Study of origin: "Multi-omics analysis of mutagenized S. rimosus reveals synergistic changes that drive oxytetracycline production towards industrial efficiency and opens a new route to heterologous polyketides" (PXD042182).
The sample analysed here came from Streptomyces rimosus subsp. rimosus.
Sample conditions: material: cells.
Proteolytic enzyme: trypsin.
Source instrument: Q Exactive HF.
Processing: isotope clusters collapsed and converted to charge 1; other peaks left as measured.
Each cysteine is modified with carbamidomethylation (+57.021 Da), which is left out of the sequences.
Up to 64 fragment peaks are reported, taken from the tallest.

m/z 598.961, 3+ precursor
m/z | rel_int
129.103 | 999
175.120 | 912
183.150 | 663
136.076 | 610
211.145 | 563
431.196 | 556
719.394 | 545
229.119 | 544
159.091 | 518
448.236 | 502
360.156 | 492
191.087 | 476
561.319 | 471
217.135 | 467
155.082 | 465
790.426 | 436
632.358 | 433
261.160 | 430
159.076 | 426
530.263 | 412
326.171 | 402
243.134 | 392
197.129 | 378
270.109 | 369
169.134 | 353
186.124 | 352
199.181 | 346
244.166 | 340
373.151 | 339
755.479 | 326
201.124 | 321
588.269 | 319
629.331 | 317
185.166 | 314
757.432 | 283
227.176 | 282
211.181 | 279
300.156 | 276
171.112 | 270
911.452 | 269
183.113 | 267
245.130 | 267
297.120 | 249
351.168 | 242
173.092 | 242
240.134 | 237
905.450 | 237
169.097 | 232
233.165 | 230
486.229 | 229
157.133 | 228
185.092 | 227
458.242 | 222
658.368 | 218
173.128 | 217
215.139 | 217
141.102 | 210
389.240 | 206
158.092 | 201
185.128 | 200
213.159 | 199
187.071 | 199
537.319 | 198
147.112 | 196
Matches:
  STTGAPFDLDASALLCR (high, 90%)
Formula: C76H123N21O27S
Theoretical neutral mass: 1793.8618 Da
Explained intensity: 16%
Source protein: General stress protein 16U (yceD9, A0ABY3ZC75)
Precursor neutral mass: 1793.861 Da
Ion assignments:
175.120: y1
448.236: y3
561.319: y4
632.358: y5
719.394: y6
790.426: y7
905.450: y8
158.092: y1-NH3